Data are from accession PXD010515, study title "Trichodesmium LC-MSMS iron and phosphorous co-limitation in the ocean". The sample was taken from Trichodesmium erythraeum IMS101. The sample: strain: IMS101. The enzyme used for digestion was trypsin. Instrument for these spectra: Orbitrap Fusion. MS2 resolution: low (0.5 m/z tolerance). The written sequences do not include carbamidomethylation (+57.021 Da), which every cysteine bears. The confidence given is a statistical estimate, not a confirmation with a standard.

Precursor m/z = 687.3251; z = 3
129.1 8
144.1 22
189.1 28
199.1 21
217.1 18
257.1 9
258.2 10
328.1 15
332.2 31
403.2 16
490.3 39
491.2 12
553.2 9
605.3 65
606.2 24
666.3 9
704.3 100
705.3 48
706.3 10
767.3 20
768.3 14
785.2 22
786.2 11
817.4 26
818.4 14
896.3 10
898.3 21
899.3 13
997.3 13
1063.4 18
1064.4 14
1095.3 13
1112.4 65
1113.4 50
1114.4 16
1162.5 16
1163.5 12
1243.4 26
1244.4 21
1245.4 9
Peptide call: DTETSNHLVDMIVDSAGQK, very strong
Elemental formula: C84H138N24O34S; Theoretical neutral mass: 2058.9528 Da; Cleavages seen: 11 of 18; Observed mass: 2058.953 Da; Order not shown by the fragments: D1-T2, E3-H7, G17-K19
Identified fragments: 189.1 (a2) | 217.1 (b2) | 257.1 (y2-H2O) | 328.1 (b3-H2O) | 332.2 (y3) | 403.2 (y4) | 490.3 (y5) | 491.2 (y5 13C) | 605.3 (y6) | 606.2 (y6 13C) | 704.3 (y7) | 705.3 (y7 13C) | 767.3 (b7-H2O) | 785.2 (b7) | 786.2 (b7 13C) | 817.4 (y8) | 818.4 (y8 13C) | 898.3 (b8) | 899.3 (b8 13C) | 997.3 (b9) | 1063.4 (y10) | 1064.4 (y10 13C) | 1112.4 (b10) | 1113.4 (b10 13C) | 1162.5 (y11) | 1163.5 (y11 13C) | 1243.4 (b11) | 1244.4 (b11 13C)